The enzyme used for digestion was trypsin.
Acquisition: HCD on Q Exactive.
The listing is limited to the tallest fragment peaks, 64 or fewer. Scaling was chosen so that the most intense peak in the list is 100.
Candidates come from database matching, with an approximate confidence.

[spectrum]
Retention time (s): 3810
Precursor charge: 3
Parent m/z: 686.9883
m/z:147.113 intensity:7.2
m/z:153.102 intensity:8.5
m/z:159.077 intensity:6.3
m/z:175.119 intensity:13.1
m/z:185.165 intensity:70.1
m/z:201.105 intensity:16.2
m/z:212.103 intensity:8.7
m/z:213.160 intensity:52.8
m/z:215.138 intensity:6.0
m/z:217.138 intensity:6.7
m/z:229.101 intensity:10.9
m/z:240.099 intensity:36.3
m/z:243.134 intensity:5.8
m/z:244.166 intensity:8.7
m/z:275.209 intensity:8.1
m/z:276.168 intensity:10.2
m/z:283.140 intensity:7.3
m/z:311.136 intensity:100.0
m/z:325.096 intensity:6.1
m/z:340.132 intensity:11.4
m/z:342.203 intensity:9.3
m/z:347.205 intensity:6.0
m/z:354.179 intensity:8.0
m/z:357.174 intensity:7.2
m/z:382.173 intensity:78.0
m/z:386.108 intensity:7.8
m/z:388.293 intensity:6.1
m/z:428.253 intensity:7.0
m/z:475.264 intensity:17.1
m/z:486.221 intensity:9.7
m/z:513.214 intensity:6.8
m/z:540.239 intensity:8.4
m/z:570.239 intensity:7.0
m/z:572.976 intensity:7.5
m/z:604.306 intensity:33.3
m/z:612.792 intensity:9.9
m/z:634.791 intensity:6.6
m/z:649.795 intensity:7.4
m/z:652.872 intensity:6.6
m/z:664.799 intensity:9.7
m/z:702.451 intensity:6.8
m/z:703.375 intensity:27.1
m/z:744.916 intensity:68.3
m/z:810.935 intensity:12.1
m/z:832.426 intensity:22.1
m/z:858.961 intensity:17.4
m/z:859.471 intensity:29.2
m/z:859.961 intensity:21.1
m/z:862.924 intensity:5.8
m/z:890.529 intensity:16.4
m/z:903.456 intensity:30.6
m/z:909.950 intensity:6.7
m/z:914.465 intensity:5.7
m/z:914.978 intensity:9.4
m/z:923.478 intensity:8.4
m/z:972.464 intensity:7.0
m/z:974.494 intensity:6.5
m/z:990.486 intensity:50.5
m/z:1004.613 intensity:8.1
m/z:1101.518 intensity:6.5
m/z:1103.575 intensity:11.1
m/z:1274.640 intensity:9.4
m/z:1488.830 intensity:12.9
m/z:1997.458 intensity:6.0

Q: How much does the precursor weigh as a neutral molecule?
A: That works out to 2057.943 Da: (m/z − 1.00728) × 3.

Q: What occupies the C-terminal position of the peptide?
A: R = arginine.

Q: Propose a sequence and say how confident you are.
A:
* (pyro)-QQAAMGSQGNLSAEVEQATR - 0.99

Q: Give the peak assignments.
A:
- 311.136: b3
- 382.173: b4
- 990.486: y9
- 240.099: b2
- 604.306: y5
- 903.456: y8
- 703.375: y6
- 832.426: y7
- 475.264: y4
- 175.119: y1
- 1103.575: y10
- 276.168: y2
- 486.221: int EVEQ
- 1274.640: y12
- 212.103: a2
- 354.179: a4
- 283.140: a3
- 570.239: b6
- 513.214: b5
- 159.077: int SA
- 347.205: y3